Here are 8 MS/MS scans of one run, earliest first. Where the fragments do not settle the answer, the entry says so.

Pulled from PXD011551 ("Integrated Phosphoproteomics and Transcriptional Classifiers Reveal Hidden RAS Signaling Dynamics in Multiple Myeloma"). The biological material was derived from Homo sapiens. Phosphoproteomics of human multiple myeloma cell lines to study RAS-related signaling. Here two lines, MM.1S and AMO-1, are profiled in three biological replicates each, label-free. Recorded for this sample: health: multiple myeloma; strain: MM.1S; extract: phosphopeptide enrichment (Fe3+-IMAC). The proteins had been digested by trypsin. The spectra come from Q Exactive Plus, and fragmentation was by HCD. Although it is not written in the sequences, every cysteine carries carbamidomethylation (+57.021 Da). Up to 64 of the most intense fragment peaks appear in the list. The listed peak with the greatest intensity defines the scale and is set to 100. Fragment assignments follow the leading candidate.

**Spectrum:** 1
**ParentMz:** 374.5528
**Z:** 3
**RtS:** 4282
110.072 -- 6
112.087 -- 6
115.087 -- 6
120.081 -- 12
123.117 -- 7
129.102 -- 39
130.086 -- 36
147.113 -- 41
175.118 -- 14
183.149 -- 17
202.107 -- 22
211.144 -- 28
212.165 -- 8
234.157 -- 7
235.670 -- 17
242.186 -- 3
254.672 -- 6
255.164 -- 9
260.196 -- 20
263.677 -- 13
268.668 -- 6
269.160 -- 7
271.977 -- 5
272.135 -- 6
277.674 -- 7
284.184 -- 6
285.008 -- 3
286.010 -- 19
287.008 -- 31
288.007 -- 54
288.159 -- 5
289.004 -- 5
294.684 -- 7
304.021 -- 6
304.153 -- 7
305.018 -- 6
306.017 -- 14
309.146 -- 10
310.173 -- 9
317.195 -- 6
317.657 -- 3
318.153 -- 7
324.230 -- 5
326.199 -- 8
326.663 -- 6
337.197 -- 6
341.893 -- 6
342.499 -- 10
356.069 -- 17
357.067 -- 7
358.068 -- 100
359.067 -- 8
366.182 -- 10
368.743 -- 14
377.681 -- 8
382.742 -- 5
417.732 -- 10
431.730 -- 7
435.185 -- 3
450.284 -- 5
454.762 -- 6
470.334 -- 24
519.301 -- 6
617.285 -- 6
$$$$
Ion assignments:
- 147.113: y1
- 260.196: y2
- 470.334: y4
- 235.670: y4^2
- 326.663: b5^2
- 431.730: b7^2
- 129.102: y1-18
- 130.086: y1-17
- 242.186: y2-18
- 234.157: b4-18^2
- 277.674: b5-98^2
- 317.657: b5-18^2
- 318.153: b5-17^2
- 326.199: b6-98^2
- 366.182: b6-18^2
- 382.742: b7-98^2
- 341.893: prec-98^3
- 324.230: internal PLI
- 112.087: immonium R-17
Best match: KRSLS[Phospho]PLIK - likely; alternatively KRS[Phospho]LSPLIK - unlikely

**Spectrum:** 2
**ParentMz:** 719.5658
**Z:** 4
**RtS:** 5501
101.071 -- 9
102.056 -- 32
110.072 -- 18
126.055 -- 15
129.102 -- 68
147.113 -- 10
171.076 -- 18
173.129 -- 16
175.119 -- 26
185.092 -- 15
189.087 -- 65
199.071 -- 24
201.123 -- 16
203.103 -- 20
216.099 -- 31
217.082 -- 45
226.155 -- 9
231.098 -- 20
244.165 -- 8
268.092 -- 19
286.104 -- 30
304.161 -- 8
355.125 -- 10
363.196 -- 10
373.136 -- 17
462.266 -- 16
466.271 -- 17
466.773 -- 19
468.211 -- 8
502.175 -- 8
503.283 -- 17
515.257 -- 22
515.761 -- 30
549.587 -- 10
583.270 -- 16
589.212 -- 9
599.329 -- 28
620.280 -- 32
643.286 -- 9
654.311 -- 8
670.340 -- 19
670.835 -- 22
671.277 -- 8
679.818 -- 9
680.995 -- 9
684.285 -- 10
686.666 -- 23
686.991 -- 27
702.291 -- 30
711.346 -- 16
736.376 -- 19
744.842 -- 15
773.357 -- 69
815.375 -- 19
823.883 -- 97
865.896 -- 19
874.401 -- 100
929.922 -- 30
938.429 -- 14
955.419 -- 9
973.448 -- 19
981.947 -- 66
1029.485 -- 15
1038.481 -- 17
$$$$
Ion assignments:
- 175.119: y1
- 363.196: y3
- 462.266: y4
- 599.329: y5
- 736.376: y6
- 744.842: y12^2
- 773.357: y13^2
- 823.883: y14^2
- 549.587: y14^3
- 874.401: y15^2
- 583.270: y15^3
- 938.429: y16^2
- 981.947: y17^2
- 1038.481: y18^2
- 217.082: b2
- 865.896: y15-17^2
- 929.922: y16-17^2
- 1029.485: y18-18^2
- 199.071: b2-18
- 286.104: b3-98
- 373.136: b4-98
- 502.175: b5-98
- 589.212: b6-98
- 702.291: b7-98
- 815.375: b8-98
- 189.087: a2
- 173.129: internal SL-28
- 185.092: internal TT-18
- 201.123: internal SL
- 203.103: internal TT
- 216.099: internal SQ
- 101.071: immonium Q
- 102.056: immonium E
- 110.072: immonium H
Best match: SES[Phospho]SESLLSQTTGNSNHYHHHVTSR - possible; alternatively SESS[Phospho]ESLLSQTTGNSNHYHHHVTSR - unlikely; alternatively SESSES[Phospho]LLSQTTGNSNHYHHHVTSR - unlikely

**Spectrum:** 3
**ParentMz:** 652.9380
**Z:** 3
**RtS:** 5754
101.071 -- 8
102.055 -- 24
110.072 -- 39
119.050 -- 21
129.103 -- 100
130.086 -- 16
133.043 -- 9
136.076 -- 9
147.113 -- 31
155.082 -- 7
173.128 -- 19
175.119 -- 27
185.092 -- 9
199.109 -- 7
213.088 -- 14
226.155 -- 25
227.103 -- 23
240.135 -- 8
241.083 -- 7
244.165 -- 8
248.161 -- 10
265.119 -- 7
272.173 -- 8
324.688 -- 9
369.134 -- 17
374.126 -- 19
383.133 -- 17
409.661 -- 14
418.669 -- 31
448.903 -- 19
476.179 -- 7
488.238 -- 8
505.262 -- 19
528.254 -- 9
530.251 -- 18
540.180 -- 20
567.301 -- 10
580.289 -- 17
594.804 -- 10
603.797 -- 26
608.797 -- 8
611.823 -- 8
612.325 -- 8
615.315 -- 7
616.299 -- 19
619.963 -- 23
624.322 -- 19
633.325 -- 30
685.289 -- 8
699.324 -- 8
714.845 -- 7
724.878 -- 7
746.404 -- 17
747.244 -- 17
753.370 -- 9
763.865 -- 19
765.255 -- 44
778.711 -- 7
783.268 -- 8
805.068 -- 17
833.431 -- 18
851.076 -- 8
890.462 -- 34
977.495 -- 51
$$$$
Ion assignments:
- 147.113: y1
- 248.161: y2
- 505.262: y4
- 633.325: y5
- 746.404: y6
- 833.431: y7
- 890.462: y8
- 977.495: y9
- 540.180: b4
- 129.103: y1-18
- 130.086: y1-17
- 488.238: y4-17
- 615.315: y5-18
- 616.299: y5-17
- 265.119: b5-98^2
- 783.268: b7-98
- 101.071: immonium Q
- 102.055: immonium E
Best match: RS[Phospho]TDSS[Phospho]SVSGSLQQETK - unlikely; alternatively RS[Phospho]TDSSS[Phospho]VSGSLQQETK - unlikely; alternatively RS[Phospho]TDS[Phospho]SSVSGSLQQETK - unlikely; alternatively RST[Phospho]DSS[Phospho]SVSGSLQQETK - unlikely

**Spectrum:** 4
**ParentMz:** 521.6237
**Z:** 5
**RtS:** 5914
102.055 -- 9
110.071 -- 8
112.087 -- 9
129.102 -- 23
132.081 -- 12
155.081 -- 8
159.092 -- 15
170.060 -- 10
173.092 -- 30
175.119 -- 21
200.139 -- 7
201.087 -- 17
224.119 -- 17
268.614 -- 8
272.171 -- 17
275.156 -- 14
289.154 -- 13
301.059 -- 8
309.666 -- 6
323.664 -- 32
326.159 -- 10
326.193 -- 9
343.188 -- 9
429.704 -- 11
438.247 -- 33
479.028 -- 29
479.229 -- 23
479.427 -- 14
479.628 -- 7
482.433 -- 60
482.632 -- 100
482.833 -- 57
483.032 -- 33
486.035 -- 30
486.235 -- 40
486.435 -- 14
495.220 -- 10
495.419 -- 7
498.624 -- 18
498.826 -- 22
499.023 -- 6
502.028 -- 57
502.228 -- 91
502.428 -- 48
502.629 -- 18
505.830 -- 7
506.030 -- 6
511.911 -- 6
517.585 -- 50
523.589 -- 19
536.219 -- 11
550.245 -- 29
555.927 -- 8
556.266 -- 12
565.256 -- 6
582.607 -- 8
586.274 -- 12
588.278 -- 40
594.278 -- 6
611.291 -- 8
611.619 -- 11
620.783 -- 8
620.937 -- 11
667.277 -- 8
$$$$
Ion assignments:
- 175.119: y1
- 586.274: y9^2
- 550.245: y13^3
- 620.937: y15^3
- 343.188: b2
- 289.154: b4^2
- 620.783: y10-98^2
- 326.159: b2-17
- 323.664: b5-98^2
- 429.704: b7-98^2
- 502.028: prec-98^5
- 102.055: immonium E
- 110.071: immonium H
- 112.087: immonium R-17
- 159.092: immonium W
- 502.228: prec-98^5 13C
- 502.428: prec-98^5 13C2
- 502.629: prec-98^5 13C3
Best match: WRPHS[Phospho]PDGPRS[Phospho]AGWREHMER - probable

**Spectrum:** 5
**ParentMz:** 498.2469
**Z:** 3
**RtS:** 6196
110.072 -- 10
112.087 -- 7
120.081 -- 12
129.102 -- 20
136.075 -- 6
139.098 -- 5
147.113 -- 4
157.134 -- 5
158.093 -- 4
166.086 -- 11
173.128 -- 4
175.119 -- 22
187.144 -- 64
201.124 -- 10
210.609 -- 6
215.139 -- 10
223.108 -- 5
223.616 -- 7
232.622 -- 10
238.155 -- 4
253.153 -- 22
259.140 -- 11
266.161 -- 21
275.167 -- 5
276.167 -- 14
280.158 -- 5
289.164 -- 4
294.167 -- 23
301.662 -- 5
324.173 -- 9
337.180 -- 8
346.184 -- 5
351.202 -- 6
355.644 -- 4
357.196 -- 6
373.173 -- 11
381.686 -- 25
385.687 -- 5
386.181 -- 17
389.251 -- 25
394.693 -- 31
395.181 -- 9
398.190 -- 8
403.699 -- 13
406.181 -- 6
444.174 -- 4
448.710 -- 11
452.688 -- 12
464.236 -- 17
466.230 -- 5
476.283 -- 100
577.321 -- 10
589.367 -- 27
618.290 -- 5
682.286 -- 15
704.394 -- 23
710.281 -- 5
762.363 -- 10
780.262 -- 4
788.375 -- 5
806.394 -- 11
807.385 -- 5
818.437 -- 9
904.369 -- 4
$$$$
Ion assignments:
- 175.119: y1
- 276.167: y2
- 389.251: y3
- 476.283: y4
- 589.367: y5
- 704.394: y6
- 818.437: y7
- 294.167: b2
- 904.369: b7
- 452.688: b7^2
- 158.093: y1-17
- 259.140: y2-17
- 464.236: b4-98
- 232.622: b4-98^2
- 577.321: b5-98
- 289.164: b5-98^2
- 346.184: b6-98^2
- 806.394: b7-98
- 403.699: b7-98^2
- 444.174: b7-17^2
- 173.128: internal LS-28
- 187.144: internal LT-28
- 201.124: internal LS
- 215.139: internal LT
- 110.072: immonium H
- 112.087: immonium R-17
Best match: RHTS[Phospho]LNDLSLTR - likely; alternatively RHT[Phospho]SLNDLSLTR - unlikely

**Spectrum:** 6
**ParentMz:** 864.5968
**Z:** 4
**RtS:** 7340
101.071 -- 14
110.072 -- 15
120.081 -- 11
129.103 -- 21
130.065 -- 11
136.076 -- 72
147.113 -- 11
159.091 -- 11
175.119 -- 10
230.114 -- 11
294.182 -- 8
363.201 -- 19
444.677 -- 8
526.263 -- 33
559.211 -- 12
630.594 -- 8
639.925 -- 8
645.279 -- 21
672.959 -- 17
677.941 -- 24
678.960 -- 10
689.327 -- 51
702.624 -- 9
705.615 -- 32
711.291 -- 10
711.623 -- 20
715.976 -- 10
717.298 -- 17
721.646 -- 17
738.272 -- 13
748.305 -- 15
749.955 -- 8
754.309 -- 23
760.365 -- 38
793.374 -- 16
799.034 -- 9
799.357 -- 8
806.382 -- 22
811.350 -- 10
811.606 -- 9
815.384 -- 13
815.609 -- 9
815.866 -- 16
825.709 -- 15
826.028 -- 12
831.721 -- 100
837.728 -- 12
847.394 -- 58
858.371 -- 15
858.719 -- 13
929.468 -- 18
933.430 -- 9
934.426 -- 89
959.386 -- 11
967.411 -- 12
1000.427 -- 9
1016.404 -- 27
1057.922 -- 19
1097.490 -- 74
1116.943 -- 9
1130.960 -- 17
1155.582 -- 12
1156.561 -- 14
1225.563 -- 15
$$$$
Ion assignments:
- 175.119: y1
- 363.201: y3
- 526.263: y4
- 689.327: y5
- 760.365: y6
- 847.394: y7
- 934.426: y8
- 1097.490: y9
- 1225.563: y10
- 444.677: b7-98^2
- 559.211: b9-98^2
- 959.386: b15-98^2
- 1016.404: b16-98^2
- 1130.960: b18-98^2
- 230.114: internal TQ
- 101.071: immonium Q
- 110.072: immonium H
- 136.076: immonium Y
- 159.091: immonium W
Best match: RS[Phospho]RS[Phospho]HSDNDRPNCSWNTQYSSAYYTSR - possible; alternatively RSRS[Phospho]HS[Phospho]DNDRPNCSWNTQYSSAYYTSR - unlikely; alternatively RS[Phospho]RSHS[Phospho]DNDRPNCSWNTQYSSAYYTSR - unlikely

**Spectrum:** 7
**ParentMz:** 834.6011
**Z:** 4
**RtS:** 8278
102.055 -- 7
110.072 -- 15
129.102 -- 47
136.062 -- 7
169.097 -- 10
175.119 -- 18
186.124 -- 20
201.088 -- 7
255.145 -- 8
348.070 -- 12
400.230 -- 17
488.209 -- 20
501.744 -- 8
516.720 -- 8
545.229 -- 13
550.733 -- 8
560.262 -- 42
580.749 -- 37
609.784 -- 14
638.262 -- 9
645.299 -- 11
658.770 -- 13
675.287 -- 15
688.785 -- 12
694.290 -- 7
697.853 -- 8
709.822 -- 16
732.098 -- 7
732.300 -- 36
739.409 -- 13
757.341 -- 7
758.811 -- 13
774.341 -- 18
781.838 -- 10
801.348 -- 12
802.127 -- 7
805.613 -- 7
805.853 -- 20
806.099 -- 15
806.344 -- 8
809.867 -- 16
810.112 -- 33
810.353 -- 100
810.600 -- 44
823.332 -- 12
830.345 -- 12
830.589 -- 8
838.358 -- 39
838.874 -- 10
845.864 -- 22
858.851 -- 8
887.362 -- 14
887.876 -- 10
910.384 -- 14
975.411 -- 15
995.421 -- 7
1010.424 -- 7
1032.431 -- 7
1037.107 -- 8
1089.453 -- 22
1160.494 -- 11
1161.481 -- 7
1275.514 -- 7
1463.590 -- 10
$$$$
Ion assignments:
- 175.119: y1
- 400.230: y3
- 560.262: y4
- 675.287: y5
- 838.358: y6
- 975.411: y7
- 488.209: y7^2
- 1032.431: y8
- 516.720: y8^2
- 1089.453: y9
- 545.229: y9^2
- 1160.494: y10
- 580.749: y10^2
- 1275.514: y11
- 638.262: y11^2
- 688.785: y12^2
- 1463.590: y13
- 732.300: y13^2
- 781.838: y14^2
- 810.353: y15^2
- 845.864: y16^2
- 910.384: y17^2
- 1010.424: y19^2
- 186.124: b2
- 757.341: b6
- 550.733: b9^2
- 658.770: b11^2
- 694.290: b12^2
- 758.811: b13^2
- 823.332: b14^2
- 858.851: b15^2
- 887.362: b16^2
- 801.348: y15-18^2
- 169.097: b2-17
- 255.145: b3-98
- 501.744: b9-98^2
- 609.784: b11-98^2
- 645.299: b12-98^2
- 709.822: b13-98^2
- 774.341: b14-98^2
- 809.867: b15-98^2
- 810.112: prec-98^4
- 830.345: prec-17^4
- 201.088: internal AE
- 102.055: immonium E
- 110.072: immonium H
- 830.589: prec-17^4 13C
Best match: KGS[Phospho]TFRPMDTDAEEAGVSTDAGGHYDCPQR - likely; alternatively KGST[Phospho]FRPMDTDAEEAGVSTDAGGHYDCPQR - unlikely

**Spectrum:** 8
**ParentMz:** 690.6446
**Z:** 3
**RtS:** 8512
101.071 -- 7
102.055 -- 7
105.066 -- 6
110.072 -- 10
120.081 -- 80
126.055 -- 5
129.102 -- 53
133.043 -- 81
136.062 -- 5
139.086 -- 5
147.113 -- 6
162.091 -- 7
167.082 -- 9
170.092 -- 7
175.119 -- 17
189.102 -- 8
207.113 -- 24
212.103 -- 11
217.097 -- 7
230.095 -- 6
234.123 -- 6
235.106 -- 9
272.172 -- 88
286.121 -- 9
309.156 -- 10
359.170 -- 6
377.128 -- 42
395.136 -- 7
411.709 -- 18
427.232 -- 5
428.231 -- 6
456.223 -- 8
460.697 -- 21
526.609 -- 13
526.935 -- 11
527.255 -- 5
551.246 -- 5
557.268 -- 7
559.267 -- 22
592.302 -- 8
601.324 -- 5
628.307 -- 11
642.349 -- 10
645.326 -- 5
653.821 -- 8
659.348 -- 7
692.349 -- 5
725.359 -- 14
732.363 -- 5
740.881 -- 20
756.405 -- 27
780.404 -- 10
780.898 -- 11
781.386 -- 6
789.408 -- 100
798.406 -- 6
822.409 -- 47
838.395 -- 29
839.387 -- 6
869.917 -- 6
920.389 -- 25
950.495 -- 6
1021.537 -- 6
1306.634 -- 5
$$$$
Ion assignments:
- 175.119: y1
- 272.172: y2
- 920.389: y8
- 460.697: y8^2
- 838.395: y15^2
- 559.267: y15^3
- 235.106: b2
- 395.136: b3
- 557.268: y5-98
- 628.307: y6-98
- 725.359: y7-98
- 822.409: y8-98
- 411.709: y8-98^2
- 1021.537: y10-98
- 692.349: y13-98^2
- 740.881: y14-98^2
- 789.408: y15-98^2
- 217.097: b2-18
- 377.128: b3-18
- 207.113: a2
- 212.103: internal PN
- 309.156: internal PPN
- 359.170: internal PNF
- 456.223: internal PPNF
- 659.348: internal PNFTAK
- 102.055: immonium E
- 120.081: immonium F
- 133.043: immonium C(cam)
Best match: FSCPPNFTAKPPASES[Phospho]PR - probable; alternatively FSCPPNFTAKPPAS[Phospho]ESPR - unlikely